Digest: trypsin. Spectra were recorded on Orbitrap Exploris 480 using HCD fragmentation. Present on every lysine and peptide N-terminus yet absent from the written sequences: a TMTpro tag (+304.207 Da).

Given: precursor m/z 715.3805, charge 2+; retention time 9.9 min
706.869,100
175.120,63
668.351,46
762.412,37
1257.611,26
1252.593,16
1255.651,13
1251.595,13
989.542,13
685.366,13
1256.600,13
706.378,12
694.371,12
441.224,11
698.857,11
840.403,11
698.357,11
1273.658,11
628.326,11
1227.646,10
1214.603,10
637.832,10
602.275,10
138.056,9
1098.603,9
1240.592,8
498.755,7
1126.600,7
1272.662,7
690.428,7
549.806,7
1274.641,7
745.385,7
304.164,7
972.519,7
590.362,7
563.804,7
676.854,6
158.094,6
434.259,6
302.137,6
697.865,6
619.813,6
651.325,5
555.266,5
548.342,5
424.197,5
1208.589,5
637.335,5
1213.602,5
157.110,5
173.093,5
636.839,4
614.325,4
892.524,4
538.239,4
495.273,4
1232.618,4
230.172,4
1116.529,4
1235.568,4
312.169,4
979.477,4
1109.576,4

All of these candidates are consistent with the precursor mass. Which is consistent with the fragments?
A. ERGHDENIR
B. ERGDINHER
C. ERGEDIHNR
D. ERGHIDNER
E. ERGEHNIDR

B.

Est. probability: 0.99
Interpreted peaks: {"y1-H2O": 157.110, "y1-NH3": 158.094, "y1": 175.120, "y2": 304.164, "y3-NH3": 424.197, "b1": 434.259, "y3": 441.224, "b6++": 495.273, "y8++": 498.755, "y4-NH3": 538.239, "y4": 555.266, "b7++": 563.804, "b2": 590.362, "b8-NH3++": 619.813, "b8++": 628.326, "y5-NH3": 651.325, "y5": 668.351, "p-H2O++": 706.378, "p-NH3++": 706.869, "b4-NH3": 745.385, "b4": 762.412, "y7": 840.403, "b6-NH3": 972.519, "y8-NH3": 979.477, "b6": 989.542, "a7": 1098.603, "b7-NH3": 1109.576, "b7": 1126.600, "a8": 1227.646, "b8": 1255.651}